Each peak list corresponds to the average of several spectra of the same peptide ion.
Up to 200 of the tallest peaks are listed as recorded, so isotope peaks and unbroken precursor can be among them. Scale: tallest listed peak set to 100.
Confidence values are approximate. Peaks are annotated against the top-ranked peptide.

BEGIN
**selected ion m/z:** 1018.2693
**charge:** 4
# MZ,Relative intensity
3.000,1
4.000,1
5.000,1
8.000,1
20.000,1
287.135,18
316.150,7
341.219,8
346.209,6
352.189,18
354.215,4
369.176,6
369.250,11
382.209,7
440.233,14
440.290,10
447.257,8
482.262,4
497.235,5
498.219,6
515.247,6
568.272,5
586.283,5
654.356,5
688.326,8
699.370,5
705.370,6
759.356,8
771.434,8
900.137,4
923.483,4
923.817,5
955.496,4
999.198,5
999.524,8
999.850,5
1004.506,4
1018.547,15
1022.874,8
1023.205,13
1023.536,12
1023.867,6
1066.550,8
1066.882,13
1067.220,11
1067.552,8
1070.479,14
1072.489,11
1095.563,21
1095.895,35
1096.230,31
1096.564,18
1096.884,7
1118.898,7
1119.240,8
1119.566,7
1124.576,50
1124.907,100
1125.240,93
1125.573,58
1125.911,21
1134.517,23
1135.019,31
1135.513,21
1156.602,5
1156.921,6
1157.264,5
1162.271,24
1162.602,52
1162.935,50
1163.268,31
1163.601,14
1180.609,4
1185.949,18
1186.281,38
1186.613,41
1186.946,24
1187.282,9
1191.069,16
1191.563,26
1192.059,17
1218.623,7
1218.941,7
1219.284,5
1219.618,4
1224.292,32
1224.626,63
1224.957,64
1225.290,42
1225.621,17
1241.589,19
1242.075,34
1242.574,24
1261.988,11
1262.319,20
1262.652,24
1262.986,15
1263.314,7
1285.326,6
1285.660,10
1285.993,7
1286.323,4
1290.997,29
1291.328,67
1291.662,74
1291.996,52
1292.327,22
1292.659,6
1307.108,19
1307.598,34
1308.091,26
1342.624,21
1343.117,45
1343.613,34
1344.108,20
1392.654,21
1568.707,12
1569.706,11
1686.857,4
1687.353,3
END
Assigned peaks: y4 (346.209), y5 (447.257), y26+++ (923.483), y28+++ (999.198), y29+++ (1022.874), y30+++ (1066.550), y31+++ (1095.563), y32+++ (1124.576), y33+++ (1162.271), y34+++ (1185.949), y35+++ (1224.292), y36+++ (1261.988), y37+++ (1290.997), b3 (287.135), b5 (515.247), b6 (586.283), b7 (699.370), b4-H2O (382.209), b5-H2O (497.235), b5-NH3 (498.219), b6-H2O (568.272), int. SLD (316.150), y26+++ 13C (923.817), y28+++ 13C (999.524), y28+++ 13C2 (999.850), y29+++ 13C (1023.205), y29+++ 13C2 (1023.536), y29+++ 13C3 (1023.867), y30+++ 13C (1066.882), y30+++ 13C2 (1067.220), y30+++ 13C3 (1067.552), y31+++ 13C (1095.895), y31+++ 13C2 (1096.230), y31+++ 13C3 (1096.564), y32+++ 13C (1124.907), y32+++ 13C2 (1125.240), y32+++ 13C3 (1125.573), y33+++ 13C (1162.602), y33+++ 13C2 (1162.935), y33+++ 13C3 (1163.268), y34+++ 13C (1186.281), y34+++ 13C2 (1186.613), y34+++ 13C3 (1186.946), y35+++ 13C (1224.626), y35+++ 13C2 (1224.957), y35+++ 13C3 (1225.290), y36+++ 13C (1262.319), y36+++ 13C2 (1262.652), y36+++ 13C3 (1262.986), y37+++ 13C (1291.328), y37+++ 13C2 (1291.662), y37+++ 13C3 (1291.996)
Top hit: AQSLDALSSMANIAGYRAIVEAAHEFGRFFTGQITAAGK, high
Chemical formula: C180H281N51O55S
Residues whose order the peaks leave open: A1-Q2, N12-I13, A14-I34, A36-K39

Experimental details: This one is from Escherichia coli. Fragmentation: HCD.